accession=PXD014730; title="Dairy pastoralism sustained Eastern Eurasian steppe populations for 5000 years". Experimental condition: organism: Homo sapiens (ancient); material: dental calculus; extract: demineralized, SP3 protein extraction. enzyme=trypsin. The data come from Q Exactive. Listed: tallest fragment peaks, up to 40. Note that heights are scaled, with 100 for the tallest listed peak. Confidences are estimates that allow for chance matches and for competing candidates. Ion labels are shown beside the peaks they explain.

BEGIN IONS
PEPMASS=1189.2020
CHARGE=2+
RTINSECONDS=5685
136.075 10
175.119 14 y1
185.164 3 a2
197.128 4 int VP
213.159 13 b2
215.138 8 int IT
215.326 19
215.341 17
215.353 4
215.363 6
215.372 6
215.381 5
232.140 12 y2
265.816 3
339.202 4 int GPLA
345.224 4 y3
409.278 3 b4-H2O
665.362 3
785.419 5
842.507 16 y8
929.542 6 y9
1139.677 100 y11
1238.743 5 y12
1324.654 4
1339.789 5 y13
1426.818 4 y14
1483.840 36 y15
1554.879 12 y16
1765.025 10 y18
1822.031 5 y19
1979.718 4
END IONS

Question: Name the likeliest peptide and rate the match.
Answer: {"LVITEGPLAGSTVPLSPSSIIIGR": 0.90}

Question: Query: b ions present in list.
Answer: b2.

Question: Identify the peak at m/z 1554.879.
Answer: The peak at m/z 1554.879 is the ion y16, which here means the last 16 residues (AGSTVPLSPSSIIIGR), charge 1+.

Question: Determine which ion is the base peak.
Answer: That's y11 at m/z 1139.677, in other words the last 11 residues (PLSPSSIIIGR), charge 1+.